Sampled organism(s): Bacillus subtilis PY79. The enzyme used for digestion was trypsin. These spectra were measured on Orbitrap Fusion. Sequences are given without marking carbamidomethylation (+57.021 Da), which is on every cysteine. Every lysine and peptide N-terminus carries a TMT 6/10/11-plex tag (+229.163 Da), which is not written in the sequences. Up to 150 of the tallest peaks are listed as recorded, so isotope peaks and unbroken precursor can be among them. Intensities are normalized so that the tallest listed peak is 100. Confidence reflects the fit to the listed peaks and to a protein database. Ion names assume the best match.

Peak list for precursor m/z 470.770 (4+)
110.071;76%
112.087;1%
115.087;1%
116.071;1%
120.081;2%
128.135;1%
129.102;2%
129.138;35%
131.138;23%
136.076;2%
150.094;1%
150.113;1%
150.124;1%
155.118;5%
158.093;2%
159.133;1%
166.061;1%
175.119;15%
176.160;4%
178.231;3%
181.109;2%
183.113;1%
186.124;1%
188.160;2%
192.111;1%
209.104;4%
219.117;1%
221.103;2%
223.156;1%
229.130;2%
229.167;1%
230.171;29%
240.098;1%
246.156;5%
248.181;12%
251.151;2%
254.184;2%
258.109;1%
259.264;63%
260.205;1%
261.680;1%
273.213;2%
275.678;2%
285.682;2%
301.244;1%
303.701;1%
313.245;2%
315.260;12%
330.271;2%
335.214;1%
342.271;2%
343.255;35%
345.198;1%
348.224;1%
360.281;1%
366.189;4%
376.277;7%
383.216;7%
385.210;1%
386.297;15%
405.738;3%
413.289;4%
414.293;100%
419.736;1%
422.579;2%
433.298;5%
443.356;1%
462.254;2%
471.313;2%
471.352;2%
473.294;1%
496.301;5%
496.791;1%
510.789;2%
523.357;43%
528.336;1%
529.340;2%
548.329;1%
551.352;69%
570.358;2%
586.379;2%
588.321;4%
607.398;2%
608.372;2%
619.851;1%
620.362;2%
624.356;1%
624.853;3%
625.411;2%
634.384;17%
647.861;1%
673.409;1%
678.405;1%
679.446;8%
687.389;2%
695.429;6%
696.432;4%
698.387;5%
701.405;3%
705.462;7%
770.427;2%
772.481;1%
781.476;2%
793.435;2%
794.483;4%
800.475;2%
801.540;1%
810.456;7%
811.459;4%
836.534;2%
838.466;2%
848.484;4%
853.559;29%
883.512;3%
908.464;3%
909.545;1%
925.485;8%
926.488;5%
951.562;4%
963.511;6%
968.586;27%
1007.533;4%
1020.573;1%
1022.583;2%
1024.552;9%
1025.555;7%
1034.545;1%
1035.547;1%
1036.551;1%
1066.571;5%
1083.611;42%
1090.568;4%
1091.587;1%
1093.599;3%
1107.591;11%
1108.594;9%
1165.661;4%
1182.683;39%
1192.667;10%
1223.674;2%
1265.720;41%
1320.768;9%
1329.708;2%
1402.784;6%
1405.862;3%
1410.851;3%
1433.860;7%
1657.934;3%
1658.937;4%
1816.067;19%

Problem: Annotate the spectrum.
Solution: 175.12 (y1 +R), 246.16 (y2 +A), 383.22 (y3 +H), 192.11 (y3++), 496.30 (y4 +L), 853.56 (y5 +K), 968.59 (y6 +D), 1083.61 (y7 +D), 1182.68 (y8 +V), 1329.71 (y9 +M(ox)), 385.21 (y11++++ +AH), 343.26 (b1 +L), 414.29 (b2 +A), 551.35 (b3 +H), 698.39 (b4 +M(ox)), 158.09 (y1-NH3), 229.13 (y2-NH3), 366.19 (y3-NH3), 836.53 (y5-NH3), 951.56 (y6-NH3), 1165.66 (y8-NH3), 1265.72 (y9-CH4SO), 1402.78 (y10-CH4SO), 848.48 (b6-CH4SO), 963.51 (b7-CH4SO), 1320.77 (b8-CH4SO), 1433.86 (b9-CH4SO), 315.26 (a1), 386.30 (a2), 523.36 (a3), 181.11 (internal AH-CO), 209.10 (internal AH), 223.16 (internal LH-CO), 251.15 (internal LH), 443.36 (internal KL-CO), 471.35 (internal KL), 473.29 (internal DK), 586.38 (internal DKL), 588.32 (internal DDK), 679.45 (internal KLHA), 687.39 (internal VDDK), 701.41 (internal DDKL), 110.07 (H immonium), 112.09 (R-NH3 immonium), 230.17 (intact tag), 128.14 (tag reporter), 129.14 (tag reporter), 131.14 (tag reporter)

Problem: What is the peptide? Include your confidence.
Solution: LAHM(ox)VDDKLHAR
Probability: 0.99
Other contenders: -